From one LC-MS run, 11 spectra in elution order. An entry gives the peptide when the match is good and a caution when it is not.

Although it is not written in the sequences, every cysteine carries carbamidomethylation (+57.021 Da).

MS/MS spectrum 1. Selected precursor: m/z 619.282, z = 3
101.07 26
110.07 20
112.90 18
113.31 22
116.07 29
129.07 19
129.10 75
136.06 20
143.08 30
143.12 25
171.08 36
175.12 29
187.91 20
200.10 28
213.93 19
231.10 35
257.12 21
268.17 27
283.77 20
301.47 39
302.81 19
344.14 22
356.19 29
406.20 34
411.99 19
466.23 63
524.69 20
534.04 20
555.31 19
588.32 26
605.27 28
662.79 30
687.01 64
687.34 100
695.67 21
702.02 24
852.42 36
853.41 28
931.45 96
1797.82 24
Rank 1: STTELDDYPANKN(deam)GSSR
ID confidence: 75%
Alternatives: STTELDDYPAN(deam)KNGSSR, 10%; another sequence or form, 15%
These differ only in where the modification sits.
Labelled peaks (top candidate):
175.12	y(1)
406.20	y(4)
931.45	y(9)
466.23	y(9)^2
605.27	y(11)^2
662.79	y(12)^2
171.08	b(2)-H2O
344.14	int(LDD)

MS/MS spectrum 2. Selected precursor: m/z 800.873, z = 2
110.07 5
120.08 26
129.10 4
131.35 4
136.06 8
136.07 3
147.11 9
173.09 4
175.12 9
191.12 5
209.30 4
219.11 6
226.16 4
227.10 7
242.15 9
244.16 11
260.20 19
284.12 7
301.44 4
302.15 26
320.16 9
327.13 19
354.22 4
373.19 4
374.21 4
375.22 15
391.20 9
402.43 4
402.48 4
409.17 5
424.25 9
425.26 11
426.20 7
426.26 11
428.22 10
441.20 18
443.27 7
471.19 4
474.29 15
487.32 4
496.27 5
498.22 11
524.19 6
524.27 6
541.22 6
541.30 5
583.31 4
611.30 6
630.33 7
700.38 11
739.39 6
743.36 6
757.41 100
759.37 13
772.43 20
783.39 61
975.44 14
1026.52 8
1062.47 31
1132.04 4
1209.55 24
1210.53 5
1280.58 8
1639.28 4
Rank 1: ATFAFSSEEQQAQR as its M+1 isotope
ID confidence: 99%
Alternatives: none
Labelled peaks:
175.12	y(1)
374.21	y(3)
630.33	y(5)
759.37	y(6)
975.44	y(8)
1062.47	y(9)
1209.55	y(10)
1280.58	y(11)
173.09	b(2)
320.16	b(3)
391.20	b(4)
302.15	b(3)-H2O
373.19	b(4)-H2O
120.08	F immonium

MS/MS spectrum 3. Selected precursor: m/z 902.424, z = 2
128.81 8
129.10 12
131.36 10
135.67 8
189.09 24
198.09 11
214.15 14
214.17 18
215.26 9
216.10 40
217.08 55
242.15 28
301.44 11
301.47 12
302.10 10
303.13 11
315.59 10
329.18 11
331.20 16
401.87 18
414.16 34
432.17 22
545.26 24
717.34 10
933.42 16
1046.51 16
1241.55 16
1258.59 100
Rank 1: SESQLPDIDTNNNDLK as its M+1 isotope
ID confidence: 90%
Alternatives: none
Labelled peaks:
717.34	y(6)
933.42	y(8)
1046.51	y(9)
1258.59	y(11)
217.08	b(2)
432.17	b(4)
545.26	b(5)
129.10	y(1)-H2O
1241.55	y(11)-NH3
414.16	b(4)-H2O
189.09	a(2)
198.09	int(SQ-H2O)
216.10	int(SQ)
242.15	int(QL)
329.18	int(SQL)

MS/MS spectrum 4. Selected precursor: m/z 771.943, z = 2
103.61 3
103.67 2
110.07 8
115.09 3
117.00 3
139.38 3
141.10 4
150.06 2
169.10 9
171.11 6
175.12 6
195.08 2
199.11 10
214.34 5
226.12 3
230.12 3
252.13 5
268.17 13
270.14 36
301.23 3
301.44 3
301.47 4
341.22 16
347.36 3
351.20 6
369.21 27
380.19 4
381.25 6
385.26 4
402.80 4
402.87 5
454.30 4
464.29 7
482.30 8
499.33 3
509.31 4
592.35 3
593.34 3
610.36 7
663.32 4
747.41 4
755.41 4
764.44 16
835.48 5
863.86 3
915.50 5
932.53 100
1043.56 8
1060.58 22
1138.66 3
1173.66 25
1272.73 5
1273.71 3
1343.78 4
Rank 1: TPAVLQPAPGPQPLR as its M+1 isotope
ID confidence: 99%
Alternatives: none
Labelled peaks:
175.12	y(1)
385.26	y(3)
764.44	y(7)
835.48	y(8)
1060.58	y(10)
1173.66	y(11)
1272.73	y(12)
1343.78	y(13)
199.11	b(2)
270.14	b(3)
369.21	b(4)
482.30	b(5)
610.36	b(6)
932.53	b(10)
747.41	y(7)-NH3
1043.56	y(10)-NH3
252.13	b(3)-H2O
351.20	b(4)-H2O
464.29	b(5)-H2O
592.35	b(6)-H2O
915.50	b(10)-NH3
171.11	a(2)
341.22	a(4)
454.30	a(5)
141.10	int(PA-CO)
169.10	int(PA)
226.12	int(QP)
268.17	int(PAV)
380.19	int(PGPQ)
381.25	int(PAVL)
509.31	int(PAVLQ)

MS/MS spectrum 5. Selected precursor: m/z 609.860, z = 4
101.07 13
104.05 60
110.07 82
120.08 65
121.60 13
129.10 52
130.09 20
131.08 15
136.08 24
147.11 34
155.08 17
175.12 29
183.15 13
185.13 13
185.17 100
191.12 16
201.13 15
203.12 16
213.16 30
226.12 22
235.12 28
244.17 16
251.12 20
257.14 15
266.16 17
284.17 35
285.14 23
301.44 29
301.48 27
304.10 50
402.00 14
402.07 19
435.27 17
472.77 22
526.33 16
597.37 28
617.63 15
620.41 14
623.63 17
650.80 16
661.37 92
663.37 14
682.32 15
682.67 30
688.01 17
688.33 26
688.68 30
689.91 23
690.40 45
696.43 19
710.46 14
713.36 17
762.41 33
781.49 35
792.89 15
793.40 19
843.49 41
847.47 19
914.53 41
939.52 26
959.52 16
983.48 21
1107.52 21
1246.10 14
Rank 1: APQRPPTVPLPSTQALALAGPKPK as its M+1 isotope
ID confidence: 90%
Alternatives: none
Labelled peaks:
147.11	y(1)
244.17	y(2)
526.33	y(5)
597.37	y(6)
710.46	y(7)
781.49	y(8)
689.91	y(14)^2
847.47	b(8)
472.77	b(9)^2
129.10	y(1)-H2O
130.09	y(1)-NH3
663.37	b(13)-NH3^2
762.41	b(15)-H2O^2
101.07	Q immonium
690.40	y(14)^2+i

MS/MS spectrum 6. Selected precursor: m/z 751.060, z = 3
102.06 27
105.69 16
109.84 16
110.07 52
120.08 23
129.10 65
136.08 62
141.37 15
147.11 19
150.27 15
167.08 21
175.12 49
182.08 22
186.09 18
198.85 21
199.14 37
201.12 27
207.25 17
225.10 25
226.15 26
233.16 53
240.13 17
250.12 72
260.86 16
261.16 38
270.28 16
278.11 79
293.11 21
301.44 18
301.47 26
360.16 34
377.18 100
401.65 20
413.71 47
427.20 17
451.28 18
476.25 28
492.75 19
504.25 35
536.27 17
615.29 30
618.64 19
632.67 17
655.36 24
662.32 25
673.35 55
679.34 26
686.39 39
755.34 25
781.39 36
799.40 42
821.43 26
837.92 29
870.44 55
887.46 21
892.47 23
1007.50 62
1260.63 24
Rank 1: NYVVVLSEGPALHAGSGPTGPAR as its M+2 isotope
ID confidence: 99%
Alternatives: none
Labelled peaks:
175.12	y(1)
655.36	y(7)
799.40	y(9)
870.44	y(10)
1007.50	y(11)
504.25	y(11)^2
673.35	y(15)^2
781.39	y(17)^2
837.92	y(18)^2
887.46	y(19)^2
278.11	b(2)
377.18	b(3)
476.25	b(4)
360.16	b(3)-NH3
250.12	a(2)
199.14	int(VV)
201.12	int(LS)
102.06	E immonium
110.07	H immonium
136.08	Y immonium

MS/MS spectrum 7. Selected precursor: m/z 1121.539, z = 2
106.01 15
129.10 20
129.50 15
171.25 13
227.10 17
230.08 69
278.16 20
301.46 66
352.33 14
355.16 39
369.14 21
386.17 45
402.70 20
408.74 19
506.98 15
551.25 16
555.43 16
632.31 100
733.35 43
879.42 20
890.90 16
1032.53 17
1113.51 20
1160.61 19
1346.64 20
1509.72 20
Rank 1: NN(deam)VGLSFYADKAEVTPEQMK
ID confidence: 70%
Alternatives: N(deam)NVGLSFYADKAEVTPEQMK, 20%
These differ only in where the modification sits.
Labelled peaks (top candidate):
278.16	y(2)
632.31	y(5)
1160.61	y(10)
230.08	b(2)
386.17	b(4)
733.35	b(7)
1509.72	b(14)
129.10	y(1)-H2O
369.14	b(4)-NH3
227.10	int(PE)
355.16	int(PEQ)

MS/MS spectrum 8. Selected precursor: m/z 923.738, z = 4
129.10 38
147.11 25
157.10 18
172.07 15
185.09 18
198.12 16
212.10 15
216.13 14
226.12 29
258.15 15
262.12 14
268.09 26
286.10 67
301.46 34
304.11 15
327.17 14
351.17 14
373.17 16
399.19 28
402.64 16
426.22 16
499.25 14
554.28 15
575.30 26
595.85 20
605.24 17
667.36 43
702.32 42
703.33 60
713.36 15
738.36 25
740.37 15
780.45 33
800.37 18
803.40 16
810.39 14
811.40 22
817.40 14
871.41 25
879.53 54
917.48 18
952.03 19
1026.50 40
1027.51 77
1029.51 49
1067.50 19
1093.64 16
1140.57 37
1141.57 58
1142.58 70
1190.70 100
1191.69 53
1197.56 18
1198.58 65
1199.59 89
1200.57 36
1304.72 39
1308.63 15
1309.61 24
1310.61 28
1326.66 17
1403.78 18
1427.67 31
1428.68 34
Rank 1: VGTDPQTTAPVSKPSSAYPSTTIVNPTIVLLQHNR as its M+2 isotope
ID confidence: 85%
Alternatives: another sequence or form, 15%
Labelled peaks:
426.22	y(3)
554.28	y(4)
667.36	y(5)
780.45	y(6)
879.53	y(7)
1093.64	y(9)
1190.70	y(10)
595.85	y(10)^2
1304.72	y(11)
952.03	y(17)^2
157.10	b(2)
258.15	b(3)
373.17	b(4)
800.37	b(8)
871.41	b(9)
129.10	a(2)
327.17	int(PQT)
499.25	int(PQTTA)

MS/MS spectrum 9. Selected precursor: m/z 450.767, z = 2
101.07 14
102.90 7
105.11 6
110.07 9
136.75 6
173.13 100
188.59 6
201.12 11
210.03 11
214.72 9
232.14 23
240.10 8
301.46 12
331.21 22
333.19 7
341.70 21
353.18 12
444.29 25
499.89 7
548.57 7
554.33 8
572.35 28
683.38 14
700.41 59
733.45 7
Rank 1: SIQQLVGR
ID confidence: 99%
Alternatives: none
Labelled peaks:
232.14	y(2)
331.21	y(3)
444.29	y(4)
572.35	y(5)
700.41	y(6)
201.12	b(2)
683.38	y(6)-NH3
173.13	a(2)
101.07	Q immonium

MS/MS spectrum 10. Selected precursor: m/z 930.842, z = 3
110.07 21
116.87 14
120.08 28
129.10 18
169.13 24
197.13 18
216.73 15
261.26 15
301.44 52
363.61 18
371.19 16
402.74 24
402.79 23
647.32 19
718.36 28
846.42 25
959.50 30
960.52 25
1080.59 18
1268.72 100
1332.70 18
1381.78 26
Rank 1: ISTSLQSQSPQHLLPVLIQAAQLCR as its M+2 isotope
ID confidence: 75%
Alternatives: ISTSLQSQSPQ(deam)HLLPVLIQAAQLCR as its M+1 isotope, 5%; ISTSLQSQ(deam)SPQHLLPVLIQAAQLCR as its M+1 isotope, 5%
Either deamidation, or the instrument picked a heavier isotope.
Labelled peaks (top candidate):
647.32	y(5)
718.36	y(6)
846.42	y(7)
959.50	y(8)
1268.72	y(11)
1381.78	y(12)
371.19	b(4)-H2O
169.13	int(PV-CO)
197.13	int(PV)
110.07	H immonium

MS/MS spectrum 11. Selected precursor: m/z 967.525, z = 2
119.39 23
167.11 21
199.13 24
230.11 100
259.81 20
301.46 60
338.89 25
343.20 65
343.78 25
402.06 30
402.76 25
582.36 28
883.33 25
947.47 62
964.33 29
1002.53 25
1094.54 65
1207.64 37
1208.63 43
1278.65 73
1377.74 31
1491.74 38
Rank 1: TQLVNVAIFGSPWMTLR as its M+1 isotope
ID confidence: 90%
Alternatives: none
Labelled peaks:
947.47	y(8)
1094.54	y(9)
1207.64	y(10)
1278.65	y(11)
1377.74	y(12)
230.11	b(2)
343.20	b(3)

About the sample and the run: In terms of species, the sample is from Sus scrofa domesticus. The digestion used trypsin. The peptide ions were fragmented by HCD; the mass spectrometer was Q Exactive HF.